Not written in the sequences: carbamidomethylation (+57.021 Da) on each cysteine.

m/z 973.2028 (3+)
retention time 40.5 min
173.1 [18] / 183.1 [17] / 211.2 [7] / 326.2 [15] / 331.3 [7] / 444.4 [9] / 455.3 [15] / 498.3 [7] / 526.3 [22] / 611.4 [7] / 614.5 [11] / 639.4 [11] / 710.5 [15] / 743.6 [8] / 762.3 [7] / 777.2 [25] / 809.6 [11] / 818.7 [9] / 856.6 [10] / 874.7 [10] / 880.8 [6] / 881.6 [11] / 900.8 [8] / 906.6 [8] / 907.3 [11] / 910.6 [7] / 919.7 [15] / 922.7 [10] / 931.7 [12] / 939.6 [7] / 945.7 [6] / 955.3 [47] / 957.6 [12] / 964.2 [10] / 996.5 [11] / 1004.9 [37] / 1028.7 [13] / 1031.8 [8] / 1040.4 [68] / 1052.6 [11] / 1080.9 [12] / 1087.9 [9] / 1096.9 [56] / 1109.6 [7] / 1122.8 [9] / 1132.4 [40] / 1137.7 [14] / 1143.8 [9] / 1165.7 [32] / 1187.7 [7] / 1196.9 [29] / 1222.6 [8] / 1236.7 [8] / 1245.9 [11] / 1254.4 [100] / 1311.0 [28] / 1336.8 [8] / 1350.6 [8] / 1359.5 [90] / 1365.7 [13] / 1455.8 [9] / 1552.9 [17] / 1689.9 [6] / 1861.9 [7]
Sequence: TVPIDEALAVAREPPTNDATLEGLLLAK
Estimated probability: 0.99
Modifications: none; Formula: C129H217N33O43; Calculated monoisotopic mass: 2916.5808 Da; Error: +2.0 ppm; Backbone bonds with an ion: 20 of 27; Precursor neutral mass: 2916.587 Da; Order not shown by the fragments: T1-V2, P15-D18, G23-L24, L26-K28
Labelled peaks: 173.1 a2, 183.1 b2-18, 331.3 y3, 444.4 y4, 498.3 a5, 526.3 b5, 614.5 y6, 743.6 y7, 777.2 y15^2, 856.6 y8, 906.6 y26^3, 910.6 b9, 919.7 y17^2, 945.7 b18^2, 955.3 y18^2, 957.6 y9, 1004.9 y19^2, 1028.7 y10, 1031.8 b20^2, 1040.4 y20^2, 1052.6 a11, 1087.9 y21-18^2 or b21^2, 1096.9 y21^2, 1132.4 y22^2, 1143.8 y11 or b22-18^2, 1187.7 y23-18^2, 1196.9 y23^2, 1236.7 b12, 1254.4 y24^2, 1311.0 y25^2, 1359.5 y26^2, 1365.7 b13, 1455.8 y14, 1552.9 y15

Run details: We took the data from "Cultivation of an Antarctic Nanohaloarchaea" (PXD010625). Experimental condition: run type: fraction series; organism: Candidatus Nanohaloarchaeum antarcticus with Halorubrum lacusprofundi (enrichment co-culture); material: cells (whole cell protein extract); extract: SDS-PAGE gel slice, in-gel trypsin digest; fraction: gel slice below 52 kDa. Proteolytic enzyme: trypsin. Instrument used: Orbitrap Fusion Lumos. Fragment tolerance: 0.5 m/z.